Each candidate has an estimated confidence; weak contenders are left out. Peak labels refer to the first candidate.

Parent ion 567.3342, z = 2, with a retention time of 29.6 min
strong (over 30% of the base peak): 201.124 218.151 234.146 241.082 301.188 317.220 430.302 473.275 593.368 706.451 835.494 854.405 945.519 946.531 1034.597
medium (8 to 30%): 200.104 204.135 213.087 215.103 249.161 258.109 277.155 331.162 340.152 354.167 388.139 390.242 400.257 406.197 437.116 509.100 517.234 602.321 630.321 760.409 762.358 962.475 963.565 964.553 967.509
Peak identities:
  218.151 y2
  317.220 y3
  430.302 y4
  593.368 y5
  706.451 y6
  835.494 y7
  963.565 y8
  1034.597 y9
  201.124 y2-17
  946.531 y8-17
  473.275 y8-18(2+)
  200.104 int(AQ)
  249.161 int(LY-28)
  258.109 int(QE)
  277.155 int(LY)
  390.242 int(LYL)
  406.197 int(ELY)
Best candidate: VAQELYLVAK (confidence 99%)
Molecular formula: C53H88N12O15; Calculated mass: 1132.6492 Da; Precursor mass error: +4.1 ppm; Backbone bonds with an ion: 8 of 9; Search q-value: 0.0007; Source protein: Uridine phosphorylase 1-like (LOC113513672, A0A6J1WNV9); Protein positions: 211-220; Order not fixed by the main ion series: A9-K10

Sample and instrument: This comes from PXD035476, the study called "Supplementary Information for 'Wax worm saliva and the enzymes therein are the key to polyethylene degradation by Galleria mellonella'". Derived from Galleria mellonella. Proteins were proteolysed with trypsin. Acquired on Q Exactive HF.